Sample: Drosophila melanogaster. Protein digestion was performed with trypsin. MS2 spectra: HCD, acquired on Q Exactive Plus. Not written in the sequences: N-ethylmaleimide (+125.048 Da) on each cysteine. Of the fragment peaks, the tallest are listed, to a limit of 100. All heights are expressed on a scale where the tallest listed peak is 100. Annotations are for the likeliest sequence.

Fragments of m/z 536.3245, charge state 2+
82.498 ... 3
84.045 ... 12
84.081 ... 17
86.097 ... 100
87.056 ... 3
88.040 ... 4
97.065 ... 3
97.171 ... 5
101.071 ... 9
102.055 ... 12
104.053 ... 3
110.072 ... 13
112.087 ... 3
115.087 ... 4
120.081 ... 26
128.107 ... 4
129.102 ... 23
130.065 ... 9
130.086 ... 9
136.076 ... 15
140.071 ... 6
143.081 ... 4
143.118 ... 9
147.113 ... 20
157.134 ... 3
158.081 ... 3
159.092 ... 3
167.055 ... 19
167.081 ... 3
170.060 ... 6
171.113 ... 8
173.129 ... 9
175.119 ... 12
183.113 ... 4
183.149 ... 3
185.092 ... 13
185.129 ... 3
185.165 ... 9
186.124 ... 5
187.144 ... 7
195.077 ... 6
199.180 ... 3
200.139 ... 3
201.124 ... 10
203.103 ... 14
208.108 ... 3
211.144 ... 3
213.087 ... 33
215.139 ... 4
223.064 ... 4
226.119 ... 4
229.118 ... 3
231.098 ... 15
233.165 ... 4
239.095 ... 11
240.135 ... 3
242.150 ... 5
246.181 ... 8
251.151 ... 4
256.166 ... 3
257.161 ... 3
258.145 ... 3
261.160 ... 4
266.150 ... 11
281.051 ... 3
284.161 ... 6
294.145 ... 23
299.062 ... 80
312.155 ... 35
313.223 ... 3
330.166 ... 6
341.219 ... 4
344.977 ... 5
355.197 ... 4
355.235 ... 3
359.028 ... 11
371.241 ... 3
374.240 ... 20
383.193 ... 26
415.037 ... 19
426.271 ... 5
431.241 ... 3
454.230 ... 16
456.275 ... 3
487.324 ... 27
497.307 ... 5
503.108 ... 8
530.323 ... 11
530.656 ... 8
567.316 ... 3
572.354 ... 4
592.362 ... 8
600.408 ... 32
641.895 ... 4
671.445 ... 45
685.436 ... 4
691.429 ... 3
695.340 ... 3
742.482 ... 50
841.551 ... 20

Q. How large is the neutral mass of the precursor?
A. A neutral mass of 1070.634 Da follows from (m/z − 1.00728) × 2.

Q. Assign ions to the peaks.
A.
| m/z | ion |
|---|---|
| 147.113 | y(1) |
| 246.181 | y(2) |
| 374.240 | y(4) |
| 487.324 | y(5) |
| 600.408 | y(6) |
| 671.445 | y(7) |
| 742.482 | y(8) |
| 841.551 | y(9) |
| 231.098 | b(2) |
| 330.166 | b(3) |
| 129.102 | y(1)-H2O |
| 130.086 | y(1)-NH3 |
| 213.087 | b(2)-H2O |
| 312.155 | b(3)-H2O |
| 383.193 | b(4)-H2O |
| 454.230 | b(5)-H2O |
| 567.316 | b(6)-H2O |
| 102.055 | a(1) |
| 203.103 | a(2) |
| 115.087 | int. AA-CO |
| 143.081 | int. AA |
| 143.118 | int. VA-CO |
| 157.134 | int. AI-CO |
| 171.113 | int. VA |
| 173.129 | int. TV-CO |
| 183.113 | int. TV-H2O |
| 185.129 | int. AI |
| 201.124 | int. TV |
| 242.150 | int. VAA |
| 256.166 | int. AAI |
| 341.219 | int. LGAV |
| 355.235 | int. VAAI |
| 84.045 | E-H2O immonium |
| 84.081 | K-NH3 immonium |
| 86.097 | L/I immonium |

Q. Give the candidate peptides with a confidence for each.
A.
1. ETVAAILGAVK | high, 99%

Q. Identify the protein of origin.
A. Nucleosome-remodeling factor subunit NURF301 (E(bx), Q9W0T1), residues 1005 to 1015.